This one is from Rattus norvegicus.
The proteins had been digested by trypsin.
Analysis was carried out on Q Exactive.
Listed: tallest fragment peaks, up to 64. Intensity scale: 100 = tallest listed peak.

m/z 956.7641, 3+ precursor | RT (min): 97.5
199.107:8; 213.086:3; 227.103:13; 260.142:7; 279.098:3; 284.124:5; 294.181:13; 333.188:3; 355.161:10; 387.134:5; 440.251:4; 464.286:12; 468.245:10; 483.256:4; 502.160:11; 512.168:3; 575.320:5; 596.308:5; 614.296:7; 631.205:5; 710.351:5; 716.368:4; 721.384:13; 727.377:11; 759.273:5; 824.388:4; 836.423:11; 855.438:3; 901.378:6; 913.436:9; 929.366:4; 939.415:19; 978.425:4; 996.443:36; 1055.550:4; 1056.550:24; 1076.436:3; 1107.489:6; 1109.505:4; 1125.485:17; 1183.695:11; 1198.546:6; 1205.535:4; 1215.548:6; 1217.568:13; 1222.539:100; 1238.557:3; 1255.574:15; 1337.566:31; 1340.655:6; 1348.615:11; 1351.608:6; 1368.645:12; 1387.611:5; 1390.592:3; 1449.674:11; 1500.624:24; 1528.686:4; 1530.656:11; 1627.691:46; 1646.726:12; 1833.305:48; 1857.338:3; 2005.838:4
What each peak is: y2 at 294.181, y4 at 464.286, y6 at 721.384, y7 at 836.423, y8 at 996.443, y9 at 1125.485, y10 at 1222.539, y11 at 1337.566, y12 at 1500.624, b2 at 260.142, b6 at 614.296, b7 at 727.377, b8 at 855.438, b11 at 1198.546, b12 at 1255.574, b13 at 1368.645, b15 at 1646.726, y5-NH3 at 575.320, y8-H2O at 978.425, b7-NH3 at 710.351, b12-NH3 at 1238.557, a13 at 1340.655, internal-PE-CO at 199.107, internal-DP at 213.086, internal-PE at 227.103, internal-YD at 279.098, internal-PEG at 284.124, internal-PEGA at 355.161, internal-PEC[Carbamidomethyl] at 387.134, internal-PEGAI at 468.245, internal-DPEC[Carbamidomethyl] at 502.160, internal-PEC[Carbamidomethyl]DE at 631.205
Possible sequences: {"MKPEGAIQNNDGLYDPEC[Carbamidomethyl]DEQGLFK": "99%"}
Mods: carbamidomethylation on C18
Molecular formula: C122H186N32O44S2
Bond coverage: 15 of 24
Source protein: Epithelial cell adhesion molecule (Epcam, O55159)
Protein positions: 82-106
Observed mass: 2867.270 Da
Order not shown by the fragments: M1-K2, P3-A6, N9-D11, E20-Q21, G22-L23, F24-K25